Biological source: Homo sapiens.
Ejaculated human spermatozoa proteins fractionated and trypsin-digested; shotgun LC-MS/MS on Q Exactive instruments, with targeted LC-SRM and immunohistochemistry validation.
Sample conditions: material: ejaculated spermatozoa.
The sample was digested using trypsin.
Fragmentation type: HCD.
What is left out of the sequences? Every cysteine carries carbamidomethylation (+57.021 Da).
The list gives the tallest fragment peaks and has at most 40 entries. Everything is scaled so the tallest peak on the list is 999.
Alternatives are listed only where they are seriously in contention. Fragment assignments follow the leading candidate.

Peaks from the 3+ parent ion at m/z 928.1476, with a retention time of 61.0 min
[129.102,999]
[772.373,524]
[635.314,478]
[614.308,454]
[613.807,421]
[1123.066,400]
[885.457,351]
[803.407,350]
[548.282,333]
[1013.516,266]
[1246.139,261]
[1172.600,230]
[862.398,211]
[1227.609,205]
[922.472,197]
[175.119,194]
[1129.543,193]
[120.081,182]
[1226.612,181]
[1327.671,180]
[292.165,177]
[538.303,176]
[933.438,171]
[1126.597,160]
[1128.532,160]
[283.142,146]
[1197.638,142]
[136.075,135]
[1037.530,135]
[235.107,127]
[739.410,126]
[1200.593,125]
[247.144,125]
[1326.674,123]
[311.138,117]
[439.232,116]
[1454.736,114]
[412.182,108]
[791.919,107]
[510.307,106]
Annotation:
m/z 120.081: immonium F
m/z 136.075: immonium Y
m/z 175.119: y1
m/z 247.144: int FV
m/z 283.142: int YF-CO
m/z 292.165: b2
m/z 311.138: int YF
m/z 439.232: b3
m/z 510.307: a4
m/z 538.303: b4
m/z 548.282: y4
m/z 635.314: y5
m/z 772.373: y6
m/z 791.919: y13^2
m/z 885.457: y7
m/z 922.472: precursor-NH3^3
m/z 1013.516: y8
m/z 1037.530: b9
m/z 1123.066: y19^2
m/z 1126.597: y9
m/z 1172.600: y20^2
m/z 1197.638: y10
m/z 1200.593: b10
m/z 1246.139: y21^2
m/z 1326.674: y11
m/z 1327.671: y22^2
m/z 1454.736: y12
Peptide: KYFVGEEALYKQEALQLHSPFER
Match confidence: firm
Modified residues: none | Elemental formula: C129H192N32O37 | Calculated monoisotopic mass: 2781.4126 Da | Matched intensity: 60% | Bonds covered: 16 of 22 | Source protein: Actin-related protein T2 (ACTRT2, Q8TDY3) | Species: Homo sapiens | Residues whose order the peaks leave open: G5-L9, P20-E22